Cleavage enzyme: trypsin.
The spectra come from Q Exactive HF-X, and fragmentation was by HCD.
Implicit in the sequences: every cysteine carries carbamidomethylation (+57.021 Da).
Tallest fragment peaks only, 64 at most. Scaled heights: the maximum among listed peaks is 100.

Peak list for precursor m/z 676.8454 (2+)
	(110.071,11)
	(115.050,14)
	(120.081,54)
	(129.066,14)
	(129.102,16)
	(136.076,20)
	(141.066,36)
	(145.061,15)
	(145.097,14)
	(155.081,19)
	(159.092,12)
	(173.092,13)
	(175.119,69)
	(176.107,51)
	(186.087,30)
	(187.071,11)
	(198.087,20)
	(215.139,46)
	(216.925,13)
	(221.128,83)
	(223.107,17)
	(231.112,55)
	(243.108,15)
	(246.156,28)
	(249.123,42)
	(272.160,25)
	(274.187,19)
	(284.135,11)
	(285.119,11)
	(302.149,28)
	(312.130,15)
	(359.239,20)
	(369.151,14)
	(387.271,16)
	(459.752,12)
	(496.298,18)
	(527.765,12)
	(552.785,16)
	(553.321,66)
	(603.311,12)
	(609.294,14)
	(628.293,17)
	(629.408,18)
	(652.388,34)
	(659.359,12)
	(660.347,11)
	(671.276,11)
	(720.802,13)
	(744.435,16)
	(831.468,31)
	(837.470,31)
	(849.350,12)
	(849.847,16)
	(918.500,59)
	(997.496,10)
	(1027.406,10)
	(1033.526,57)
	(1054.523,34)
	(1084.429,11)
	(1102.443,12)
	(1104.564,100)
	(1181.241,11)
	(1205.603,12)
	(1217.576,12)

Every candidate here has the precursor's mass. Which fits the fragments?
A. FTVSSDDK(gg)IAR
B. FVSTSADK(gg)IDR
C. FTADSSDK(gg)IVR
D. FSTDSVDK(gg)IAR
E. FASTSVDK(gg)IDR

Chosen: C (FTADSSDK(gg)IVR). Matched b and y ions by option: 8 for A, 3 for B, 14 for C, 5 for D and 3 for E.

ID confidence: almost certain
Fragment ions: 120.081: imm. F, 145.097: TA-CO internal, 155.081: TA-H2O internal, 173.092: TA internal, 175.119: y1, 187.071: AD internal, 221.128: a2, 231.112: b2-H2O, 249.123: b2, 274.187: y2, 302.149: b3-H2O, 387.271: y3, 459.752: y7^2+, 552.785: y9^2+, 603.311: y10^2+, 629.408: y4, 744.435: y5, 831.468: y6, 918.500: y7, 1033.526: y8, 1104.564: y9, 1205.603: y10